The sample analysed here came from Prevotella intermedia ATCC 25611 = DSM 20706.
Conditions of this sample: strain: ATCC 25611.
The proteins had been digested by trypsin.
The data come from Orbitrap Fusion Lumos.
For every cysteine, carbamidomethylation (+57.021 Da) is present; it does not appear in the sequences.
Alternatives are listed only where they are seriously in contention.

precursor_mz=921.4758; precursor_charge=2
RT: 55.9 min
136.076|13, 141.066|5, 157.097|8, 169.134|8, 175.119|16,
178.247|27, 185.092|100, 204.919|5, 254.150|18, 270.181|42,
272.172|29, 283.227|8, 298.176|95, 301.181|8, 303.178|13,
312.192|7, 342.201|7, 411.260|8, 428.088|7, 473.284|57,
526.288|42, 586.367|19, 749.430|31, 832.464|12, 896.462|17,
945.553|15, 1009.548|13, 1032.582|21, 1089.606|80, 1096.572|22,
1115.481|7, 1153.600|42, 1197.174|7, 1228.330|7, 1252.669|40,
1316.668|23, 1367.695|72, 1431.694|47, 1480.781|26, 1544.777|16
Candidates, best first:
1) [+26.0157]-TGIIDYGSLM[+15.9949]YLGLQR (confidence 85%)
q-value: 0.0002 | Precursor neutral mass: 1840.937 Da
Peak labels:
  136.08 immonium Y
  157.10 a2
  175.12 y1
  185.09 b2
  270.18 a3
  298.18 b3
  303.18 y2
  342.20 int IID
  411.26 b4
  473.28 y4
  526.29 b5
  586.37 y5
  749.43 y6
  832.46 y7-CH4SO
  896.46 y7
  945.55 y8-CH4SO
  1009.55 y8
  1032.58 y9-CH4SO
  1089.61 y10-CH4SO
  1096.57 y9
  1153.60 y10
  1252.67 y11-CH4SO
  1316.67 y11
  1367.70 y12-CH4SO
  1431.69 y12
  1480.78 y13-CH4SO
  1544.78 y13